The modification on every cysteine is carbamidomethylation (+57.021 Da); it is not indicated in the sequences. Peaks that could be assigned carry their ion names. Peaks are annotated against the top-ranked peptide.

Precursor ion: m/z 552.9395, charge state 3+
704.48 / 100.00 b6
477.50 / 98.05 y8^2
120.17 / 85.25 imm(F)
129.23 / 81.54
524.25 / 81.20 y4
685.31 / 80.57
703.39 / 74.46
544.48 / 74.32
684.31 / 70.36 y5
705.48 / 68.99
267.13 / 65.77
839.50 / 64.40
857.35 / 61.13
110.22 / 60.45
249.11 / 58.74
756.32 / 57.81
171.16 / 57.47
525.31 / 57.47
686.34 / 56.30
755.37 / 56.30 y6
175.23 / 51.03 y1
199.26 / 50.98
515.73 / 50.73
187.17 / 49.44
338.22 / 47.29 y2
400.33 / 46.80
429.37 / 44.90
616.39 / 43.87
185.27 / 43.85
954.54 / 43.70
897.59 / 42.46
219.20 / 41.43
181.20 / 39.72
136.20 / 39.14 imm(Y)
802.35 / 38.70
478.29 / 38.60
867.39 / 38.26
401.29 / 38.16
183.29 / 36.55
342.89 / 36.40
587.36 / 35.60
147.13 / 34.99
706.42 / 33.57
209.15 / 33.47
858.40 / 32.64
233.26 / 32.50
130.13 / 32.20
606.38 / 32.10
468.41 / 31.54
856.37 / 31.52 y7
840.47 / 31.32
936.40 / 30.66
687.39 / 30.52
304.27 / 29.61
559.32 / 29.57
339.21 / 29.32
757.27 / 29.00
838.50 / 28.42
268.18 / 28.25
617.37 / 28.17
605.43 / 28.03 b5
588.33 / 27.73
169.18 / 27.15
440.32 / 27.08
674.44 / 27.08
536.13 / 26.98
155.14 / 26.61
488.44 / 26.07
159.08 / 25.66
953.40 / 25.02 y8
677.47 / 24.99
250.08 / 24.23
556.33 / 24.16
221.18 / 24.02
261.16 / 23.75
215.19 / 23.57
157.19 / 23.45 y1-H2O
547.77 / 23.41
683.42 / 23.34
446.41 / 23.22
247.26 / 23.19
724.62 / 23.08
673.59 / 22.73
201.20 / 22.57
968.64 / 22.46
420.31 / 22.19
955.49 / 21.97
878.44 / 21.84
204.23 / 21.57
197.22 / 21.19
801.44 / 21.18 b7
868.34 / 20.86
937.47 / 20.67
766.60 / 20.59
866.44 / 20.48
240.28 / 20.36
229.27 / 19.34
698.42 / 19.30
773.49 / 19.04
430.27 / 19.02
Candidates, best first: {"KEFLSVPTACGEYR": "almost certain"}
Modifications: only the fixed ones; Chemical formula: C73H113N19O23S; Monoisotopic mass: 1655.7977 Da; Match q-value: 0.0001; Organism: Salmonella phage

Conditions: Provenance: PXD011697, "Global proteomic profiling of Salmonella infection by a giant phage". Sample origin: Salmonella phage SPN3US. Sample details: material: cells; medium: M9CA medium with glucose. The proteins underwent trypsin digestion. Mass spectrometer: Orbitrap Fusion Lumos. Fragment tolerance: 0.5 m/z.